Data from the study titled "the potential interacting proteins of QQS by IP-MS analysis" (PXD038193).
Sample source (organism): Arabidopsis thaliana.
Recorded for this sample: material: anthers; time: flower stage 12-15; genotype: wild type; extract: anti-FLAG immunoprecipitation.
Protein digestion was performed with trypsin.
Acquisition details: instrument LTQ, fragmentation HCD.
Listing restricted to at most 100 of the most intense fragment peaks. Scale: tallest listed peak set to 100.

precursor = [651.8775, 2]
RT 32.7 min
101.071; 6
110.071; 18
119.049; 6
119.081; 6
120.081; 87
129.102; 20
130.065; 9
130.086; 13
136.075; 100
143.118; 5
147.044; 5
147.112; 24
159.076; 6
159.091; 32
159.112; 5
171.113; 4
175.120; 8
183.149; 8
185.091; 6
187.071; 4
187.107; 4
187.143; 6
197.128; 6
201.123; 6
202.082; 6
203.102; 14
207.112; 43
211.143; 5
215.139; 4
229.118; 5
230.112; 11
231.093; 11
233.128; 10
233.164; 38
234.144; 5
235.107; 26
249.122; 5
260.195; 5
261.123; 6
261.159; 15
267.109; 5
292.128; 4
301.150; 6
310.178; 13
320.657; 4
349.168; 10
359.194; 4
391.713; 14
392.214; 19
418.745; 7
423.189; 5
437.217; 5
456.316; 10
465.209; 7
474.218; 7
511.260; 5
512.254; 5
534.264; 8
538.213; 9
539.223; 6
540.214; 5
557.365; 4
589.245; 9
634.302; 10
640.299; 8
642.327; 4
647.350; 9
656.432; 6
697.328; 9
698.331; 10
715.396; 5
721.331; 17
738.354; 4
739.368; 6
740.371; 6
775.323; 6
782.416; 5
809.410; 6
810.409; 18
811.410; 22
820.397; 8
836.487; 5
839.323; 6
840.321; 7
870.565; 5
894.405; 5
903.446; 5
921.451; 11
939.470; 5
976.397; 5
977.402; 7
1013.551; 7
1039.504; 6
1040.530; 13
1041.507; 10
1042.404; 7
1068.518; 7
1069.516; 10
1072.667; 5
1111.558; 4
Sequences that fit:
1. TETTTLVTPVLK - probable
Molecular formula: C58H103N13O20
Precursor error: -2.9 ppm
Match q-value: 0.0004
Order not fixed by the main ion series: T1-E2, T5-L6, P9-V10
Fragment assignments: 147.11 y_1, 129.10 y_1-H2O, 203.10 a_2, 130.09 y_1-NH3, 456.32 y_4, 656.43 y_6, 260.20 y_2, 870.57 y_8, 1072.67 y_10, 557.37 y_5
Probably co-isolated: SFFTVSGEVDSK (2+, m/z 651.81): 234.14 y_2, 235.11 b_2, 634.30 y_6, 721.33 y_7, 820.40 y_8, 921.45 y_9, 1068.52 y_10